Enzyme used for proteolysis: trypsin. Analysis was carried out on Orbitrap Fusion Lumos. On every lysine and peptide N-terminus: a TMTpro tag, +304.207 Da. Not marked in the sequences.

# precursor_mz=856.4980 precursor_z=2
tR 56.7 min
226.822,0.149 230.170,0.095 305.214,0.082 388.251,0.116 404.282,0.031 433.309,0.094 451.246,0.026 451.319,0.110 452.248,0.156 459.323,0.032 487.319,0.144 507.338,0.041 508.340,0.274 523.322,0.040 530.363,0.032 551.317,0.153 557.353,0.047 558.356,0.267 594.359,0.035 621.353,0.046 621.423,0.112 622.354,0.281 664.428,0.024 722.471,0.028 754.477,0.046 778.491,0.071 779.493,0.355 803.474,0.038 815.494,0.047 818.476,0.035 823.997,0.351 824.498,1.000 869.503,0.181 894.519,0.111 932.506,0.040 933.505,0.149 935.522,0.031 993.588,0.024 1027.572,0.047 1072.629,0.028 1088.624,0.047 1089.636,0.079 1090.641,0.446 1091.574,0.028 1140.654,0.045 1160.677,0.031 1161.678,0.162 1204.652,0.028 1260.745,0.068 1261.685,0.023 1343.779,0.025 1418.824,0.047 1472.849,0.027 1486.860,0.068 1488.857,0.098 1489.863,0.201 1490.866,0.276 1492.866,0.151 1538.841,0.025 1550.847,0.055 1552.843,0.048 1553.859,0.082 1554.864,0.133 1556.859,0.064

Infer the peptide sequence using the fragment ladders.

The neutral mass calculated from the precursor m/z 856.4980 and charge 2+ is 1710.981 Da.

y series, C-terminal residue first, counted from water plus a proton (19.018):
y1 451.319: +432.301 = K(+304.21)
y2 508.340: +57.021 = G
y3 621.423: +113.083 = L/I
y4 722.471: +101.048 = T
y5 779.493: +57.022 = G
y6 894.519: +115.026 = D
y7 993.588: +99.069 = V
y8 1090.641: +97.053 = P
y9 1161.678: +71.037 = A
y10 1260.745: +99.067 = V
Spacing between the final y ion and MH+: 451.24 = M(+15.99) with the terminal +304.21

b ladder, read from the N-terminal end, beginning with a proton (1.007):
b1 452.248: +451.241 = M(+15.99) with the terminal +304.21
b2 551.317: +99.069 = V
b3 622.354: +71.037 = A
b5 818.476: +196.122 = maybe P + V; order not shown
b6 933.505: +115.029 = D
b8 1091.574: +158.069 = maybe A + S, or G + T; order not shown
b9 1204.652: +113.078 = L/I
b10 1261.685: +57.033 = G
(MH+ - H2O) less the final b ion: 432.29 = K(+304.21)

The assignment is M[+15.9949]VAPVDGTIGK, and calculation gives its mass as 1710.984 Da. The steps do not tell L from I, so the letters chosen there are not shown by the ladders.

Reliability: 99%
Ion assignments:
451.319	y1
508.340	y2
621.423	y3
722.471	y4
779.493	y5
894.519	y6
993.588	y7
1090.641	y8
1161.678	y9
1260.745	y10
452.248	b1
551.317	b2
622.354	b3
818.476	b5
933.505	b6
1091.574	b8
1204.652	b9
1261.685	b10
433.309	y1-H2O
1072.629	y8-H2O
487.319	b2-CH4SO
558.356	b3-CH4SO
754.477	b5-CH4SO
869.503	b6-CH4SO
1027.572	b8-CH4SO
1140.654	b9-CH4SO
523.322	a2
594.359	a3
824.498	prec-CH4SO^2
305.214	tag ion